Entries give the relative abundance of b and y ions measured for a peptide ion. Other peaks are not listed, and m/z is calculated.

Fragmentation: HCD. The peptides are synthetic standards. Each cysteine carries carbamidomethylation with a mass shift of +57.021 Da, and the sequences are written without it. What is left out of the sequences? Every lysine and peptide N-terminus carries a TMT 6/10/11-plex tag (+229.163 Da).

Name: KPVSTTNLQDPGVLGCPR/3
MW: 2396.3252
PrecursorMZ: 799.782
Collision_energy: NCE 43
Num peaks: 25
175.119 5 y1
272.172 11 y2
294.218 9 b1++
342.744 3 b2++
392.278 10 b3++
432.202 3 y3
435.794 14 b4++
486.318 15 b5++
489.224 13 y4
536.842 17 b6++
587.428 32 b1
593.863 35 b7++
602.308 14 y5
650.405 5 b8++
684.481 1 b2
701.376 4 y6
714.435 2 b9++
758.398 10 y7
771.948 4 b10++
783.549 3 b3
855.451 100 y8
870.581 3 b4
970.477 3 y9
1098.536 2 y10
1186.720 4 b7

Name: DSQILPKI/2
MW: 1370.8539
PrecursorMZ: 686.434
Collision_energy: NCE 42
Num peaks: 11
345.197 34 b1
432.229 20 b2
489.360 8 y2
560.288 85 b3
586.413 100 y3
620.887 6 b7++
673.372 61 b4
699.497 20 y4
786.456 34 b5
812.581 3 y5
1027.671 2 y7

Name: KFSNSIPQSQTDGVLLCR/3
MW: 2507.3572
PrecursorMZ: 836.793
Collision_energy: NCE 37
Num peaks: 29
175.119 8 y1
294.218 2 b1++
335.150 5 y2
367.752 2 b2++
411.268 6 b3++
448.234 5 y3
468.289 35 b4++
511.805 100 b5++
561.318 7 y4
568.347 27 b6++
587.428 6 b1
616.874 1 b7++
660.386 2 y5
680.903 4 b8++
687.346 5 y12++
717.408 43 y6
724.419 1 b9++
734.497 2 b2
821.529 2 b3
832.435 7 y7
924.996 1 b13++
933.482 9 y8
935.571 7 b4
1022.604 18 b5
1061.541 4 y9
1135.688 8 b6
1148.573 14 y10
1276.631 3 y11
1373.684 20 y12

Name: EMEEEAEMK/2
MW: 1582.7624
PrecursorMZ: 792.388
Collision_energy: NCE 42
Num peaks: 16
359.213 100 b1
376.276 47 y1
490.253 40 b2
507.316 40 y2
619.296 53 b3
636.359 16 y3
707.396 20 y4
748.339 46 b4
836.439 10 y5
877.381 53 b5
948.418 27 b6
965.481 7 y6
1077.461 22 b7
1094.524 4 y7
1208.501 4 b8
1225.564 5 y8

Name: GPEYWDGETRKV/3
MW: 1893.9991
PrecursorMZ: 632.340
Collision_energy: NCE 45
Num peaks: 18
118.086 4 y1
287.192 44 b1
316.226 4 y3++
366.750 59 y4++
384.244 5 b2
459.782 81 y6++
475.344 45 y2
513.287 100 b3
676.350 66 b4
732.493 8 y4
804.915 8 y11++
862.430 9 b5
918.557 18 y6
977.457 32 b6
1033.584 8 y7
1163.521 6 b8
1219.663 6 y8
1382.727 5 y9

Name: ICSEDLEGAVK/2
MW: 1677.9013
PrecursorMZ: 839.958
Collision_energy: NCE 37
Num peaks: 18
343.254 57 b1
376.276 95 y1
475.344 27 y2
503.285 31 b2
546.381 17 y3
590.317 14 b3
603.403 54 y4
719.360 18 b4
732.445 23 y5
834.386 100 b5
845.529 27 y6
947.471 23 b6
960.556 9 y7
1076.513 24 b7
1089.599 4 y8
1133.535 25 b8
1204.572 26 b9
1336.662 13 y10

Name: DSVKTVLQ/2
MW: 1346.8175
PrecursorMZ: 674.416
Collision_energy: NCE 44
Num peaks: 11
147.076 28 y1
260.160 7 y2
345.197 91 b1
432.229 100 b2
444.781 50 b4++
495.305 65 b5++
531.298 47 b3
544.839 23 b6++
601.381 9 b7++
989.603 2 b5
1003.635 4 y7

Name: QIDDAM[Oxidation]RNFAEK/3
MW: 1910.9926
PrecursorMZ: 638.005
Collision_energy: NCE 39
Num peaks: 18
120.081 31 F immonium
358.229 99 b1
376.276 93 y1
419.237 4 y5++
471.313 27 b2
497.288 15 y6++
505.318 52 y2
538.274 1 b7++
576.355 58 y3
586.340 71 b3
606.324 12 y8++
663.837 4 y9++
701.367 100 b4
704.348 4 b10++
723.424 25 y4
768.869 4 b11++
772.404 30 b5
837.467 35 y5